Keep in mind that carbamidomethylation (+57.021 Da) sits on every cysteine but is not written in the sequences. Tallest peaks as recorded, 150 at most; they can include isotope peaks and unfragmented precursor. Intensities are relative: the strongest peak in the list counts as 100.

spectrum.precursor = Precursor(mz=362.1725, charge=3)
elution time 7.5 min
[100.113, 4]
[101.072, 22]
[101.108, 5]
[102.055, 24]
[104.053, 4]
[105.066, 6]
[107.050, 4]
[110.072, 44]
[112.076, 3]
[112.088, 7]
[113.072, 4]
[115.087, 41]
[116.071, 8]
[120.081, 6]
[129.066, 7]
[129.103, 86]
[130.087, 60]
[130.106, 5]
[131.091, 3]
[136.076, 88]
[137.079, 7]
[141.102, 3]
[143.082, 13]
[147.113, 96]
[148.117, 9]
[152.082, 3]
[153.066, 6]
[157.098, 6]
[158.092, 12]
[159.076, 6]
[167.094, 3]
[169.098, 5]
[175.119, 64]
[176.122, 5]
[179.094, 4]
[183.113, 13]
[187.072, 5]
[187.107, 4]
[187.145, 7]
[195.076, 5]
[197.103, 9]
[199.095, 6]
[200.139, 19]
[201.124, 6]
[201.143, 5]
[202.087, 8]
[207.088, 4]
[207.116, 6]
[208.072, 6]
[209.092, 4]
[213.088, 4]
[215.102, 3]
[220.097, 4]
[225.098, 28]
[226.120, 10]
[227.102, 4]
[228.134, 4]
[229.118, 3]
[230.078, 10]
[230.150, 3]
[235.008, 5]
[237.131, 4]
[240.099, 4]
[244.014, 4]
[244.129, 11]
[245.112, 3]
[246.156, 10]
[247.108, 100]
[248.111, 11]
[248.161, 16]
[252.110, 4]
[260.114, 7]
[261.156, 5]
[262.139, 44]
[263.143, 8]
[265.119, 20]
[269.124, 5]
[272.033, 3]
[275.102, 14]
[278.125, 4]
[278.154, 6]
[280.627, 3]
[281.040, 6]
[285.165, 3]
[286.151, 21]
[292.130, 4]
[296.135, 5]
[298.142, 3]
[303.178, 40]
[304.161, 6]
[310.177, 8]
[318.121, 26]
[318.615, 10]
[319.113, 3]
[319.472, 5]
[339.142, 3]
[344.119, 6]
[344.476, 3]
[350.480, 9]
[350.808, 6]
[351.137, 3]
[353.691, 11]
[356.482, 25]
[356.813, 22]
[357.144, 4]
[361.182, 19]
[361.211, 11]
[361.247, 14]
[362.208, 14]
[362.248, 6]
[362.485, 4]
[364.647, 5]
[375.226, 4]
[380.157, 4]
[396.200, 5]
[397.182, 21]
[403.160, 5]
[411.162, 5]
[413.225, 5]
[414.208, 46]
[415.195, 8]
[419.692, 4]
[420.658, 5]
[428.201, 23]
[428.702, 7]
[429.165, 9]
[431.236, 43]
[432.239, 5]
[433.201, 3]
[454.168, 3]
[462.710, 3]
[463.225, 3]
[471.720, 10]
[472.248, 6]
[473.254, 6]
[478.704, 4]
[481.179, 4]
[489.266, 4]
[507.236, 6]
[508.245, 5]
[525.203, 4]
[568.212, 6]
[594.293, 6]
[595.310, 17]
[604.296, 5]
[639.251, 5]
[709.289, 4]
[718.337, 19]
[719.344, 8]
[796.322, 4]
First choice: AASHNDNLDK [99%]
Modified residues: none
Monoisotopic mass: 1083.4945 Da
Explained intensity: 31%
Backbone bonds with an ion: 9 of 9
Precursor neutral mass: 1083.496 Da
Matched peaks: 147.11 y1 | 129.10 y1-H2O | 130.09 y1-NH3 | 262.14 y2 | 110.07 immonium H | 115.09 a2 | 428.20 y7 2+ | 718.34 y6 | 143.08 b2 | 244.13 y2-H2O | 471.72 y8 2+ | 148.12 y1 isotope | 263.14 y2 isotope | 719.34 y6 isotope | 428.70 y7 2+ isotope | 507.24 y9 2+ | 344.12 int(NDN) | 296.14 int(ASH) | 130.11 y1-H2O isotope | 101.11 immonium K | 604.30 y5 | 489.27 y4 | 419.69 y7-NH3 2+ | 278.13 int(ASH-H2O) | 375.23 y3 | 481.18 int(HNDN) | 245.11 y2-NH3 | 454.17 int(SHND) | 131.09 y1-NH3 isotope | 462.71 y8-H2O 2+ | 339.14 int(SHN)

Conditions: Digestion enzyme: trypsin. Which instrument and fragmentation? Q Exactive HF and HCD.